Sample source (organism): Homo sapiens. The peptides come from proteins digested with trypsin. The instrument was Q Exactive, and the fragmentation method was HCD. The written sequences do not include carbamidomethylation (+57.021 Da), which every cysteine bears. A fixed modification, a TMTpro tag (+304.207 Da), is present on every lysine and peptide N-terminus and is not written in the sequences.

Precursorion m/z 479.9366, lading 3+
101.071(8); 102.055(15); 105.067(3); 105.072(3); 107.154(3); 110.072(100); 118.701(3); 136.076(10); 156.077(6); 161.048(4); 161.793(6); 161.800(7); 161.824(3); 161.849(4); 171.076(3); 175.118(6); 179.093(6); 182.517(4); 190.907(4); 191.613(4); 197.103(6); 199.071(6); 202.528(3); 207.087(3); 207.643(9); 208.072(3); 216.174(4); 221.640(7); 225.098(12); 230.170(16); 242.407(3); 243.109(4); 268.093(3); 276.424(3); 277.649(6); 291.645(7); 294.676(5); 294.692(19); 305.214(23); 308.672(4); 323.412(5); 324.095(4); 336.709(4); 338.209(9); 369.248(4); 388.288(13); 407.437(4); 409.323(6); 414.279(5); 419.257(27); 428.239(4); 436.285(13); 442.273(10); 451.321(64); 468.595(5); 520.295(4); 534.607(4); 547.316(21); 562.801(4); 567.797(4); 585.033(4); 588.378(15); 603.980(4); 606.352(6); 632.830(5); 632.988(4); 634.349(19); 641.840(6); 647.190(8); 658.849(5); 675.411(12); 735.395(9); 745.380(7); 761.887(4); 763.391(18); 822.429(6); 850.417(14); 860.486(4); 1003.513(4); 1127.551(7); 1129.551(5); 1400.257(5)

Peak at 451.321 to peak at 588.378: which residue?
Observed 137.057, residue mass 137.059, matched to histidine (H).

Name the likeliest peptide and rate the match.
{"NQSESHK": "99%"}

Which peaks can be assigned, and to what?
- 101.071: imm. Q
- 102.055: imm. E
- 110.072: imm. H
- 197.103: int SH-CO
- 207.087: int SH-H2O
- 225.098: int SH
- 294.692: y2++
- 305.214: intact tag
- 338.209: y3++
- 419.257: b1
- 451.321: y1
- 547.316: b2
- 588.378: y2
- 606.352: a3
- 634.349: b3
- 675.411: y3
- 735.395: a4
- 745.380: b4-H2O
- 763.391: b4
- 822.429: a5
- 850.417: b5

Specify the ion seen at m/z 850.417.
For m/z 850.417, the assignment is b5: the first 5 residues (NQSES), charge 1+.